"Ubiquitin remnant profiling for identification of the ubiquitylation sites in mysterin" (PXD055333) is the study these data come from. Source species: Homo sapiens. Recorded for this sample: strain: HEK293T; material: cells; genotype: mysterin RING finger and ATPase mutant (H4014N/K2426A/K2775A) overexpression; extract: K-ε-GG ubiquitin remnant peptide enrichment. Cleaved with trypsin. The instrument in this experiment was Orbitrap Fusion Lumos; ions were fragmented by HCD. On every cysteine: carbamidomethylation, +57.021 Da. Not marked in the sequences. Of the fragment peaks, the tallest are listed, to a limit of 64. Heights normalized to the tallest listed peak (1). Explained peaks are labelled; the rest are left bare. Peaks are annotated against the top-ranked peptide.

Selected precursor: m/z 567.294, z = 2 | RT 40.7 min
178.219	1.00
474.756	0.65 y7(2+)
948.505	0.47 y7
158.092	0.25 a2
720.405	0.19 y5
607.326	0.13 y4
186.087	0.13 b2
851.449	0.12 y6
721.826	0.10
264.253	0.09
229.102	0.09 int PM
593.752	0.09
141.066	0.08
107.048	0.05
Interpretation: NAPMLK[+114.0429]SMK
Assignment confidence: 0.90
Runners-up: NAPMLKSMK[+114.0429] - 0.10
Mods: a diglycine remnant of ubiquitin on K6; Calculated mass: 1132.5733 Da; Bonds covered: 4 of 8; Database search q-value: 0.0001; From protein: Small nuclear ribonucleoprotein Sm D3 (SNRPD3, P62318); Location: 79-87; Measured neutral mass: 1132.573 Da